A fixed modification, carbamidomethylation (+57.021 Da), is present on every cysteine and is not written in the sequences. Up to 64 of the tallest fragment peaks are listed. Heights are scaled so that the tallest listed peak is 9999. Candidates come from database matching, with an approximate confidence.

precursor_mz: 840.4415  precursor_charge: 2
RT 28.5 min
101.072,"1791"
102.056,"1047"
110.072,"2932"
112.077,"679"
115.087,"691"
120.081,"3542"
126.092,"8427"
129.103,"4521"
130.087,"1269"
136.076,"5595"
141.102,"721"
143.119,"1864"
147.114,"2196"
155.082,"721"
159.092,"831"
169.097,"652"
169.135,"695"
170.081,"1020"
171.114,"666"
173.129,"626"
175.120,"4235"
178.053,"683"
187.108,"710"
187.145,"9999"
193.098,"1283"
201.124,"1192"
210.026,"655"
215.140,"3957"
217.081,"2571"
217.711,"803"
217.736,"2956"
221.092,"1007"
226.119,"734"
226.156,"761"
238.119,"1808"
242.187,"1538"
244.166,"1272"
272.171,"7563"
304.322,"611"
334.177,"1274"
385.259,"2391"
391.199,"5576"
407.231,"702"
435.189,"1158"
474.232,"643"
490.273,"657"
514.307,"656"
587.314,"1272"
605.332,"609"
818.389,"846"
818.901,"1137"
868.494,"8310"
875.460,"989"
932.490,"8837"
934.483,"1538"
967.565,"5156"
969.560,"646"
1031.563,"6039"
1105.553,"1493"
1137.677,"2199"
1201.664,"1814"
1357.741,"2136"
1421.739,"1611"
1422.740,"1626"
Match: TIGYK(mal)VGTM(ox)IEIPR
Match confidence: 99%
Other candidates: n/a
Calculated monoisotopic mass: 1678.8600 Da; Cleavages seen: 7 of 13; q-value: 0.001
Identified fragments:
| m/z | ion |
|---|---|
| 175.120 | y1+ +R |
| 385.259 | y3+ +IP |
| 514.307 | y4+ +E |
| 875.460 | y7+ +TM(ox)I |
| 932.490 | y8+ +G |
| 1031.563 | y9+ +V |
| 215.140 | b2+ +TI |
| 868.494 | y8-CH4SO+ |
| 967.565 | y9-CH4SO+ |
| 187.145 | a2+ |
| 244.166 | a3+ |
| 334.177 | int IGY |
| 435.189 | int GYK(mal) |
| 102.056 | E immonium |
| 136.076 | Y immonium |

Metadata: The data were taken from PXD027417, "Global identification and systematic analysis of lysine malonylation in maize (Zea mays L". The sample is from Zea mays. The sample: strain: Qingnong-11; material: young leaves; time: four-leaf stage; setting: greenhouse, 25 °C; extract: anti-malonyllysine antibody enrichment of tryptic peptides. Protease used: trypsin. Instrument and fragmentation method: Q Exactive Plus, HCD.